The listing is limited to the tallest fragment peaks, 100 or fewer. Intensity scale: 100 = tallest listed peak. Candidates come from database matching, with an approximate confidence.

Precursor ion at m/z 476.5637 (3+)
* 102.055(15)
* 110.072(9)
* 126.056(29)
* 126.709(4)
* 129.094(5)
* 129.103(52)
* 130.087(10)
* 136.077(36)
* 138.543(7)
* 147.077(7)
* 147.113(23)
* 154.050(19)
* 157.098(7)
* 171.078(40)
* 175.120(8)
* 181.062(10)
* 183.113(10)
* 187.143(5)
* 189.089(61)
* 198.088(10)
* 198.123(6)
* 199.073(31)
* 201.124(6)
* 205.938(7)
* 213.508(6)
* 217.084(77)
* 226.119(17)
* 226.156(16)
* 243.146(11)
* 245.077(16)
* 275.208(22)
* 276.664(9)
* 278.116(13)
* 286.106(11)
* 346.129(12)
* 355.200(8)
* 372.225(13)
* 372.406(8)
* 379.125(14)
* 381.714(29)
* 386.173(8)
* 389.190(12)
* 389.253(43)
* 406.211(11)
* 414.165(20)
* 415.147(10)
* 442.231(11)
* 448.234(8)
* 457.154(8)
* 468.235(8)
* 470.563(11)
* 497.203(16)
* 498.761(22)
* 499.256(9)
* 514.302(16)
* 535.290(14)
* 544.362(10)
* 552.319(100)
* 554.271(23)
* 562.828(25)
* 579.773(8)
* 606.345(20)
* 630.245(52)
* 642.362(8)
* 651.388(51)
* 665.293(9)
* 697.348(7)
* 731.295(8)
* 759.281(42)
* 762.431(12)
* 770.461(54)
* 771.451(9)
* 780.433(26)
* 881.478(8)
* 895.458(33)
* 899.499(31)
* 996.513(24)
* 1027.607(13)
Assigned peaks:
* 147.113 = y1
* 275.208 = y2
* 389.253 = y3
* 552.319 = y4
* 276.664 = y4^2+
* 651.388 = y5
* 780.433 = y6
* 895.458 = y7
* 448.234 = y7^2+
* 996.513 = y8
* 498.761 = y8^2+
* 129.103 = y1-H2O
* 130.087 = y1-NH3
* 372.225 = y3-NH3
* 535.290 = y4-NH3
* 762.431 = y6-H2O
* 381.714 = y6-H2O^2+
* 554.271 = y9-H2O^2+
* 198.088 = b2-H2O
* 199.073 = b2-NH3
* 286.106 = b3-NH3
* 414.165 = b4-H2O
* 415.147 = b4-NH3
* 630.245 = b6-H2O
* 759.281 = b7-H2O
* 470.563 = parent-H2O^3+
* 189.089 = int(SE-CO)
* 217.084 = int(SE)
* 243.146 = int(NK)
* 245.077 = int(DE)
* 278.116 = int(YN)
* 346.129 = int(ETD)
* 406.211 = int(YNK)
* 102.055 = imm(E)
* 136.077 = imm(Y)
Putative peptide: QSSETDEVYNKK, 99%
PTMs: none; Molecular formula: C59H94N16O25; Calculated mass: 1426.6576 Da; Matched intensity: 64%; Measured neutral mass: 1426.669 Da

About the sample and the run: Peptides were generated by digestion with trypsin. These are HCD spectra acquired on Orbitrap Fusion Lumos.